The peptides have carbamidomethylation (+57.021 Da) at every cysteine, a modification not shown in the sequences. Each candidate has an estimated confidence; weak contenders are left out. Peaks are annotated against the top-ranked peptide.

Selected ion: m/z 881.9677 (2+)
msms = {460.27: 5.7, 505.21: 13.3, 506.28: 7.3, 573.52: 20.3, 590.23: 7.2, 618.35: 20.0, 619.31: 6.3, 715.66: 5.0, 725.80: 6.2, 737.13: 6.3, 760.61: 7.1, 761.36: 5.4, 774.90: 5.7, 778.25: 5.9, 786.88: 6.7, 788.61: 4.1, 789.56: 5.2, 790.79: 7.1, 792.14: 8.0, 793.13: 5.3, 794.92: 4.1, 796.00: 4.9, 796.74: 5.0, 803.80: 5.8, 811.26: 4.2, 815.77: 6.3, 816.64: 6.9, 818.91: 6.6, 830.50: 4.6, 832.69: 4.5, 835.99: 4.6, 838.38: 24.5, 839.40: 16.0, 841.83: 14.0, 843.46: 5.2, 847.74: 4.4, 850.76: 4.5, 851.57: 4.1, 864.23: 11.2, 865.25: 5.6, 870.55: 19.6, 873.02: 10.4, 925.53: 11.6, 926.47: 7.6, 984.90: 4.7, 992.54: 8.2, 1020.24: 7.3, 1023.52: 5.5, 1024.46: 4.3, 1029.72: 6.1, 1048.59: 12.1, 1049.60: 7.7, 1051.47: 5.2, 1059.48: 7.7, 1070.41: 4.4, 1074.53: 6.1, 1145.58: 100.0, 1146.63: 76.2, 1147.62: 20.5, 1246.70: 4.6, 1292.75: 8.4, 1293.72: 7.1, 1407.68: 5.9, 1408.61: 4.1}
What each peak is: 573.52 = y11++, 618.35 = b5, 619.31 = b5 13C, 838.38 = y8, 839.40 = y8 13C, 873.02 = p-H2O++, 925.53 = b8, 926.47 = b8 13C, 1048.59 = y10, 1049.60 = y10 13C, 1145.58 = y11, 1146.63 = y11 13C, 1292.75 = y12, 1293.72 = y12 13C, 1407.68 = y13, 1408.61 = y13 13C
Possible identities:
1. LEIDFPPLPSSISGYK | 90%
Mods: none
Chemical formula: C83H127N17O25
Precursor error: +1.1 ppm
Explained intensity: 51%
Protein match: DUF1995 domain-containing protein (KP509_04G069900, A0A8T2V0B2)
Location: 108-123
Stretches of unproven order: L1-I3, P7-L8, P9-K16

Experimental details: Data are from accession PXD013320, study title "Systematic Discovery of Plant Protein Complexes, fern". Species sampled: Ceratopteris richardii. The sample: run type: fraction series; material: frond extract; extract: native extract, size exclusion chromatography. Proteolysis: trypsin. Which instrument? Orbitrap Fusion. Low-resolution MS/MS; allow 0.5 m/z on fragment masses.